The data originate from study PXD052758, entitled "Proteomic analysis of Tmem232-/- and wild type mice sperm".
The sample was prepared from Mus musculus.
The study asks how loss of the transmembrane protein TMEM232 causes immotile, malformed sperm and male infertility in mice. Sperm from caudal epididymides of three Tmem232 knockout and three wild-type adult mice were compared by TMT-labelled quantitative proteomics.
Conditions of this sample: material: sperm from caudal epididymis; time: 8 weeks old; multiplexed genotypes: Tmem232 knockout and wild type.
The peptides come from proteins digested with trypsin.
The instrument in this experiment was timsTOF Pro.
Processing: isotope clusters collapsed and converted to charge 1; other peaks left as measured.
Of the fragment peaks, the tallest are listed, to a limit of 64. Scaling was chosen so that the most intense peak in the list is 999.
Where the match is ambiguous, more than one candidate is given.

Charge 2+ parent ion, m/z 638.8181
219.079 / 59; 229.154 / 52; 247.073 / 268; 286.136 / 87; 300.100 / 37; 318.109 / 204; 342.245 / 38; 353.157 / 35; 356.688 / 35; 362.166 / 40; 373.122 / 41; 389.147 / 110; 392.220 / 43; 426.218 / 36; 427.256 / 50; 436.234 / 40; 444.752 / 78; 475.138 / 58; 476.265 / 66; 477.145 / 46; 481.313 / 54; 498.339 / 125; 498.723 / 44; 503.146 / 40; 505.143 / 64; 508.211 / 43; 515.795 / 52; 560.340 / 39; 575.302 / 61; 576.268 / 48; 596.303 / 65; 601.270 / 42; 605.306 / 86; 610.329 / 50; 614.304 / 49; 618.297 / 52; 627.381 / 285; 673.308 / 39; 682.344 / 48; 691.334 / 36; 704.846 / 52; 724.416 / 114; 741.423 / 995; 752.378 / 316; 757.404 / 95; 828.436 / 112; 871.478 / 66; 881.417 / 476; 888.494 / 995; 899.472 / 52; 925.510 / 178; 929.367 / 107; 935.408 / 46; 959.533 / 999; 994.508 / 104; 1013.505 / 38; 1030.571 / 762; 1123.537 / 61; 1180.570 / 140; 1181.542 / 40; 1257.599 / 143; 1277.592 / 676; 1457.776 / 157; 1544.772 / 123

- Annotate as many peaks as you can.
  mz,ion
342.245,y3
498.339,y4
627.381,y5
741.423,y6
888.494,y7
444.752,y7^2
959.533,y8
1030.571,y9
515.795,y9^2
247.073,b2
318.109,b3
389.147,b4
935.408,b8
481.313,y4-NH3
871.478,y7-NH3
436.234,y7-NH3^2
300.100,b3-H2O
508.211,b9-NH3^2
219.079,a2

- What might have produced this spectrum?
  DMAAFNERPII
Probability correct: 0.99

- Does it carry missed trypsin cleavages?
  No.

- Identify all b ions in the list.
  b2, b3, b4 and b8.

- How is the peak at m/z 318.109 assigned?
  m/z 318.109, ion b3, the first 3 residues (DMA), charge 1+.